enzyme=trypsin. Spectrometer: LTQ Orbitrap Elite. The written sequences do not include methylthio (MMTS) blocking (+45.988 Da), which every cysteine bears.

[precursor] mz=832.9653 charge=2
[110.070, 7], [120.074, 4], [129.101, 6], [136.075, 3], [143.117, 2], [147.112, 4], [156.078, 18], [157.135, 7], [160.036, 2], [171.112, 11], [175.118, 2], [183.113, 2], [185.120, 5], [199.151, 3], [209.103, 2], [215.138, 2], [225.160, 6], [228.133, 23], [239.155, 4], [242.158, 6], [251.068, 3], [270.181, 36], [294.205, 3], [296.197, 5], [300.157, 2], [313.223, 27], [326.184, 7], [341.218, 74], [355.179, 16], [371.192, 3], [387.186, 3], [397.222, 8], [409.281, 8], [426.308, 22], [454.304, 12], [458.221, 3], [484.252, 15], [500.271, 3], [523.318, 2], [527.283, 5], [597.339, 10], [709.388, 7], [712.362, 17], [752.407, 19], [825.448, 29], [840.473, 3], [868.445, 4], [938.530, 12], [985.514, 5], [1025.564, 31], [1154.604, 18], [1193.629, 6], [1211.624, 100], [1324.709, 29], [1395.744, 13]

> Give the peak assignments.
110.070: imm(H); 143.117: a2; 156.078: y1; 171.112: b2; 209.103: y2-H2O; 228.133: int GVA; 270.181: b3; 300.157: int IGE; 313.223: a4; 326.184: y3; 341.218: b4; 371.192: int AIGE; 387.186: int IGES; 397.222: y4; 426.308: a5; 454.304: b5; 484.252: y5; 597.339: y6; 709.388: b8-H2O; 712.362: y7; 825.448: y8; 840.473: b9; 938.530: y9; 1025.564: y10; 1154.604: y11; 1193.629: y12-H2O; 1211.624: y12; 1324.709: y13; 1395.744: y14

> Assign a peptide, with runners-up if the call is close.
1. IGVAIGESILDLSAVAH | 99%

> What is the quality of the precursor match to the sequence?
m/z calculated: 832.9645. Resulting error: +0.9 ppm.

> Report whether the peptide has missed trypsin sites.
Missed sites: 0.

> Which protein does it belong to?
Fumarylacetoacetase (HPBE_LOCUS13719, A0A3P8DN73), residues 11 to 27.